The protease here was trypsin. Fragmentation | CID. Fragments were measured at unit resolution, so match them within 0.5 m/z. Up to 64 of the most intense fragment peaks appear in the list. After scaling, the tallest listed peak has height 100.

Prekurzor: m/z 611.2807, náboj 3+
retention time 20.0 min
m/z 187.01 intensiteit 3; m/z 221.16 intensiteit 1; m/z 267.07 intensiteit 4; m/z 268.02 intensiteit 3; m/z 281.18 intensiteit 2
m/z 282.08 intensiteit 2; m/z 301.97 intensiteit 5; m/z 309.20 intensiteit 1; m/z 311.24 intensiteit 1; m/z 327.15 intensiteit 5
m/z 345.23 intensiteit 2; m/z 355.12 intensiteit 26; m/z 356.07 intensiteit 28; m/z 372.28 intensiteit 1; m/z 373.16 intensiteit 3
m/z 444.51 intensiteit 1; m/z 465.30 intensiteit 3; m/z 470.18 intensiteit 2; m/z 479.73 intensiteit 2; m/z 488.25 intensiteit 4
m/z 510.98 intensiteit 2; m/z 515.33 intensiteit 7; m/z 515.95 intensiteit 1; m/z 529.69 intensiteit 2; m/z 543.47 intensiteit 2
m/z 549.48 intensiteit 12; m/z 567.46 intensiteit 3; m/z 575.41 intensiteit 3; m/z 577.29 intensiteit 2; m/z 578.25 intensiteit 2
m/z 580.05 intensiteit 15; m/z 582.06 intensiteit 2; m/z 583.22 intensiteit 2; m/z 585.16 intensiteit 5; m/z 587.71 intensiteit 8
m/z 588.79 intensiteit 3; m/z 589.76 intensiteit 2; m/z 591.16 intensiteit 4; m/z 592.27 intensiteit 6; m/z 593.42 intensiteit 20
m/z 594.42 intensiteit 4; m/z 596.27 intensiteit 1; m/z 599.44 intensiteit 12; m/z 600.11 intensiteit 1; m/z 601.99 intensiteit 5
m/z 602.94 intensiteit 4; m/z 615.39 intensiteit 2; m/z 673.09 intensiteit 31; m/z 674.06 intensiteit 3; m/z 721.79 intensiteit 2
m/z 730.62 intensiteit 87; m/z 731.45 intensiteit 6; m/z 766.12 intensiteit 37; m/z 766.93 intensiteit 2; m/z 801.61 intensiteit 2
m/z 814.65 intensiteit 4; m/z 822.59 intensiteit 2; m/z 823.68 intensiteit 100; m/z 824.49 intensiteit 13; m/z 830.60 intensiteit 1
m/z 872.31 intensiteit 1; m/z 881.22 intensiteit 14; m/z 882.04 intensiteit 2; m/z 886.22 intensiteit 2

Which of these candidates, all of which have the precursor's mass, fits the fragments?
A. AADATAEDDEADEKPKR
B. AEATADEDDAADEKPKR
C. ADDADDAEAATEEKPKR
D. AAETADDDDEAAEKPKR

Option C. A count of matched b and y ions gives 2 for A, 5 for B, 16 for C and 6 for D.

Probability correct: 0.99
Identified fragments:
187.01,b2
301.97,b3
355.12,b4-H2O
373.16,b4
488.25,b5
549.48,y15(3+)
580.05,y10(2+)
585.16,b6-H2O
587.71,y16(3+)
673.09,y12(2+)
730.62,y13(2+)
766.12,y14(2+)
823.68,y15(2+)
881.22,y16(2+)